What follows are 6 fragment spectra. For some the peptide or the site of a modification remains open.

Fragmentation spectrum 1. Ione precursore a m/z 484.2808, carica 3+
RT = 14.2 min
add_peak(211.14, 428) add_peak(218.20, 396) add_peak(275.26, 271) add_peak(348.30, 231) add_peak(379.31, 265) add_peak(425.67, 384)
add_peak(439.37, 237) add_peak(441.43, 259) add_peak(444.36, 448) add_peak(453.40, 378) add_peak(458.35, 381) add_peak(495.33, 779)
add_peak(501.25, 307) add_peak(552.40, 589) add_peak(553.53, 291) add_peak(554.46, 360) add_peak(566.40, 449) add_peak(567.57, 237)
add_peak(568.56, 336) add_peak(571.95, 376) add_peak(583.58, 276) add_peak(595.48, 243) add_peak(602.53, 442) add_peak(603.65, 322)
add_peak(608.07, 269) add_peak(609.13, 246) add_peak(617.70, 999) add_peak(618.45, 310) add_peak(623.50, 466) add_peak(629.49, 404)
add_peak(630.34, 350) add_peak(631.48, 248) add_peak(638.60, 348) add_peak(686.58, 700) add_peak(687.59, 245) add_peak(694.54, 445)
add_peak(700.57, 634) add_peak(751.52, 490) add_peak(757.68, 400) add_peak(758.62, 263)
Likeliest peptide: ARPVAAQAGKPE(cam)AK [very low] or ARPVAAQAGK(cam)PEAK [very low] or (cam)-ARPVAAQAGKPEAK [very low]
These differ only in where the modification sits.
Measured neutral mass: 1449.821 Da
Peak identities for the first candidate: 617.70 [b12^2]; 495.33 [b5]; 686.58 [y6]; 566.40 [b6]; 694.54 [b7]; 629.49 [y5]; 757.68 [y7]; 218.20 [y2]; 501.25 [y4]; 379.31 [y7^2]; 687.59 [y6 iso1]

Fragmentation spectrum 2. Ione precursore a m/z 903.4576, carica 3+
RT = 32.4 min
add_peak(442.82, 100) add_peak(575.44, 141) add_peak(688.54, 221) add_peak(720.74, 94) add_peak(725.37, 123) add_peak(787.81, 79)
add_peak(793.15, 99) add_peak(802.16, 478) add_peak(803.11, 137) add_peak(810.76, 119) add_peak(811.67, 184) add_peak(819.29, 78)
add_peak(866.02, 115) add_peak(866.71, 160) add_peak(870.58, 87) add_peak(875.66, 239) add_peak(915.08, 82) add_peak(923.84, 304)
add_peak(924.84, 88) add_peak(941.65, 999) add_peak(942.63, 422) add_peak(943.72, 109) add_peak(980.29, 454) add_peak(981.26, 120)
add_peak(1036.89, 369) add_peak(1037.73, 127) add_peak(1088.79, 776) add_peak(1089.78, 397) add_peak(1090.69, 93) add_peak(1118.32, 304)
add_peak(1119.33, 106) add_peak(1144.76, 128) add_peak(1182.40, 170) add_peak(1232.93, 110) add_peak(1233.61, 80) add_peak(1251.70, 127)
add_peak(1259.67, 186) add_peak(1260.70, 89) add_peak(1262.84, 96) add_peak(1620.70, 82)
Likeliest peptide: DETGAYLIDR(+10)DPTYFGPVLNYLR(+10) [very high]
Matched intensity: 79% | Measured neutral mass: 2707.351 Da
Peak identities: 941.65 [y8]; 1088.79 [y9]; 802.16 [b14-18^2]; 980.29 [y16^2]; 942.63 [y8 iso1]; 1089.78 [y9 iso1]; 1036.89 [y17^2]; 923.84 [y15^2]; 1118.32 [y18^2]; 875.66 [b15-18^2]; 688.54 [y5]; 1259.67 [b11]; 1182.40 [y20^2]; 575.44 [y4]; 1144.76 [b10 or y19-18^2]; 1251.70 [y10]; 725.37 [y12^2]; 866.02 [y14^2]; 1232.93 [y21^2]; 442.82 [y7^2]; 1262.84 [b22^2]; 720.74 [b13-18^2]; 1260.70 [b11 iso1]; 1233.61 [y10-18]

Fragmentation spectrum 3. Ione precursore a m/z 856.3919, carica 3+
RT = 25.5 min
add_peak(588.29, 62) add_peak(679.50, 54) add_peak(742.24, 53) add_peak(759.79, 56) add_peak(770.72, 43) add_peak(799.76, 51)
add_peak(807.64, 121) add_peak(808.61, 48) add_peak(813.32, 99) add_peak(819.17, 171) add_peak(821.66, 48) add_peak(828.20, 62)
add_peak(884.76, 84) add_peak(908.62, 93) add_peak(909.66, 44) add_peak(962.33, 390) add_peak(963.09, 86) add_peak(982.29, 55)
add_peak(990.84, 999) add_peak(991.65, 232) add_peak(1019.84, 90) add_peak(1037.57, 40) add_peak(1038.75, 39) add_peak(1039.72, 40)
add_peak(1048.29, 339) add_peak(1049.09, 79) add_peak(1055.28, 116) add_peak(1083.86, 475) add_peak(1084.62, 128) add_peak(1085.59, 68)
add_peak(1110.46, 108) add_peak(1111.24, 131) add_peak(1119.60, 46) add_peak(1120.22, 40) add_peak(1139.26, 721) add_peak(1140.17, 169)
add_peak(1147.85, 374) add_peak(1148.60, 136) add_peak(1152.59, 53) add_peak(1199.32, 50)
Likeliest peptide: not identified
Measured neutral mass: 2566.154 Da

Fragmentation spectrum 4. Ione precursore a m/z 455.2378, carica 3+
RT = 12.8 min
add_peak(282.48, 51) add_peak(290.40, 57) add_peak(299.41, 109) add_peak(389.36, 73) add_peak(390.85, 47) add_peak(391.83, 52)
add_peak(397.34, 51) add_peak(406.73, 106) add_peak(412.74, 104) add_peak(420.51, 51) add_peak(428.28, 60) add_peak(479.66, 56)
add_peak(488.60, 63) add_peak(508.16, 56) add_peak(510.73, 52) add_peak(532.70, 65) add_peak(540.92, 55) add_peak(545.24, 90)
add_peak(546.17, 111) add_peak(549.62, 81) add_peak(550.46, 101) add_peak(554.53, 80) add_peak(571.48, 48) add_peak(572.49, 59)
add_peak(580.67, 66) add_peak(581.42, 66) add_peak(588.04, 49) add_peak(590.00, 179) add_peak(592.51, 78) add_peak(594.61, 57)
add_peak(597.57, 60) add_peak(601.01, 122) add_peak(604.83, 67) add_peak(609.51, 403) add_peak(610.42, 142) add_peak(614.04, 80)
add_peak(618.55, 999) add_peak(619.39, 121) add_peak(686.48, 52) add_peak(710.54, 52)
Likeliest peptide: KHEWE(cam)AHNKK [very low] or KHEWEAH(cam)NKK [very low] or KH(cam)EWEAHNKK [very low] or KHE(cam)WEAHNKK [very low]
These differ only in where the modification sits.
Measured neutral mass: 1362.692 Da
Peak identities for the first candidate: 618.55 [y9^2]; 609.51 [b9^2]; 299.41 [y5^2]; 406.73 [b9^3 or y9-18^3]; 412.74 [y9^3]; 545.24 [b8^2]; 389.36 [y3]; 597.57 [y5]

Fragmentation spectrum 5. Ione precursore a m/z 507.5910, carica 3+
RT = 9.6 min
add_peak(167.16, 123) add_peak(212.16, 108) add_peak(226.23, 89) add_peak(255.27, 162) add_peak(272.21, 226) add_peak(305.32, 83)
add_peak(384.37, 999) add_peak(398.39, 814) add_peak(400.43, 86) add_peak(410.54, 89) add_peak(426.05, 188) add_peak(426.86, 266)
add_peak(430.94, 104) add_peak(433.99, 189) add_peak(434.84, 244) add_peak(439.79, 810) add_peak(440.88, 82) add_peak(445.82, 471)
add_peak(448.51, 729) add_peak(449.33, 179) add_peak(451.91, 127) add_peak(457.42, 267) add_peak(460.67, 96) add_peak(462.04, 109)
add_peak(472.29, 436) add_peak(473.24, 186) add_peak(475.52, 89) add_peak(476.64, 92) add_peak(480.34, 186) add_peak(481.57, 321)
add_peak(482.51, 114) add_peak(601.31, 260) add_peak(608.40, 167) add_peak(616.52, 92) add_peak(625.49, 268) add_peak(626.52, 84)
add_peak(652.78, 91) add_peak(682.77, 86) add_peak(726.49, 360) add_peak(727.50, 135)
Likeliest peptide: ADREEH(cam)TQPKPR [moderate]
Measured neutral mass: 1519.751 Da
Peak identities: 398.39 [b6^2]; 439.79 [b7-18^2 or y10-18^3]; 448.51 [b7^2]; 445.82 [y10^3]; 472.29 [b4]; 726.49 [y6]; 625.49 [y5 or b10^2]; 601.31 [b5]; 272.21 [y2]; 473.24 [b4 iso1]; 480.34 [y4-17]; 608.40 [y5-17]; 727.50 [y6 iso1]; 616.52 [b10-18^2]; 400.43 [y3]

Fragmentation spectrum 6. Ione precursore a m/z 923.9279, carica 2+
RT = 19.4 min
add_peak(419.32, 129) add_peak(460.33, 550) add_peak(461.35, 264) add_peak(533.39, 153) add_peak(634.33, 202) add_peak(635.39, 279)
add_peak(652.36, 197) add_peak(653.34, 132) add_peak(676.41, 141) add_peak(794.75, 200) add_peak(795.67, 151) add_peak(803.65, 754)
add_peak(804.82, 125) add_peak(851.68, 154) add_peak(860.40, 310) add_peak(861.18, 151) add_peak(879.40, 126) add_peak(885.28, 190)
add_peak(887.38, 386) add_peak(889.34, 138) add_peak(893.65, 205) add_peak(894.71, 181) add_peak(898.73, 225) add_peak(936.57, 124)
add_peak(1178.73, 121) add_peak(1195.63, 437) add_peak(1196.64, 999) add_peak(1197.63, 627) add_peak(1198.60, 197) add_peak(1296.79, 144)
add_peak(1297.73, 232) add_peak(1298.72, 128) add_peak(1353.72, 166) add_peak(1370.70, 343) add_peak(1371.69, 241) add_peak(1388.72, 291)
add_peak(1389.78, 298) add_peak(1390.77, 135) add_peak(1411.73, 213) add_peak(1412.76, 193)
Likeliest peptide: ELH(cam)NTPYGTTSEPSEK [very low] or (cam)-ELHNTPYGTTSEPSEK [very low] or E(cam)LHNTPYGTTSEPSEK [very low]
These differ only in where the modification sits.
Measured neutral mass: 1845.841 Da
Peak identities for the first candidate: 460.33 [y4]; 1195.63 [y11]; 1370.70 [b12-17]; 635.39 [b5-17]; 1371.69 [b12-17 iso1]; 634.33 [b5-18]; 652.36 [b5]; 533.39 [b4-18]; 1296.79 [y12]; 676.41 [y6]; 419.32 [b3-18]

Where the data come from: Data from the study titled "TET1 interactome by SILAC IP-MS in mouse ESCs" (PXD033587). Derived from Mus musculus. The study asks whether TET1 has catalytic activity-independent functions at bivalent genes in mouse embryonic stem cells by mapping its protein interactome. FLAG-tagged TET1 immunoprecipitates were compared with empty-vector immunoprecipitates by SILAC, in two label-swapped biological replicates. Experimental condition: material: embryonic stem cells; silac mix: empty vector IP (light) vs Tet1 FLAG IP (heavy). The digestion used trypsin. Mass spectrometer LTQ Orbitrap Velos, fragmentation CID. Low-resolution MS/MS; allow 0.5 m/z on fragment masses.